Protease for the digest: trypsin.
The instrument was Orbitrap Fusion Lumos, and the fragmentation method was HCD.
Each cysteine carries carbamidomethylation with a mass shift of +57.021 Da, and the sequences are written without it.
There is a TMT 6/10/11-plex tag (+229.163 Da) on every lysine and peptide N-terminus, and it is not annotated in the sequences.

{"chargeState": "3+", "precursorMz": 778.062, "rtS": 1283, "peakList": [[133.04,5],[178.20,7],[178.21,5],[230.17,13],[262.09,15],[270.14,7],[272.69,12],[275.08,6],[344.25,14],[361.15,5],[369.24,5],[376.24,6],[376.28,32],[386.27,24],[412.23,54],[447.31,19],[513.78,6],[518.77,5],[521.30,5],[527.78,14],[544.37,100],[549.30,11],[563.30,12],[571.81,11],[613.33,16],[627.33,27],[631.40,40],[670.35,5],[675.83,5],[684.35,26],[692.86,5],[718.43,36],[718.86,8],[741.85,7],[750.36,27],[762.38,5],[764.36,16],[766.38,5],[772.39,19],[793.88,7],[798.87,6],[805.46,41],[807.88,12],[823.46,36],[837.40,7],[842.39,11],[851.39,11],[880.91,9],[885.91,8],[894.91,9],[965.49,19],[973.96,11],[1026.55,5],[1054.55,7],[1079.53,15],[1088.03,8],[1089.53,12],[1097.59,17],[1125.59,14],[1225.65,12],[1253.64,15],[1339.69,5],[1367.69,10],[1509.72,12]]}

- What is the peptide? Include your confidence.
  RPPQDGSSAQNCSSSPAK, probability 0.99

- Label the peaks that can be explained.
  376.28,y1
447.31,y2
544.37,y3
272.69,y3(2+)
631.40,y4
718.43,y5
805.46,y6
965.49,y7
1079.53,y8
1509.72,y13
973.96,y17(2+)
386.27,b1
823.46,b5
412.23,b5(2+)
1054.55,b8
527.78,b8(2+)
1125.59,b9
563.30,b9(2+)
1253.64,b10
627.33,b10(2+)
1367.69,b11
684.35,b11(2+)
764.36,b12(2+)
807.88,b13(2+)
851.39,b14(2+)
894.91,b15(2+)
518.77,b8-18(2+)
675.83,b11-17(2+)
798.87,b13-18(2+)
842.39,b14-18(2+)
885.91,b15-18(2+)
1026.55,a8
1097.59,a9
1225.65,a10
1339.69,a11
772.39,p-17(3+)
275.08,int NC
133.04,C(cam) immonium
230.17,tag ion

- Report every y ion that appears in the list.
  y1, y2, y3, y4, y5, y6, y7, y8, y13 and y17.

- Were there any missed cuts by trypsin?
  No missed sites.

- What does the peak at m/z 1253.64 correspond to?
  Peak m/z 1253.64 -> b10: the first 10 residues (RPPQDGSSAQ), charge 1+.

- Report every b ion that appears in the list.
  b1, b5, b8, b9, b10, b11, b12, b13, b14 and b15.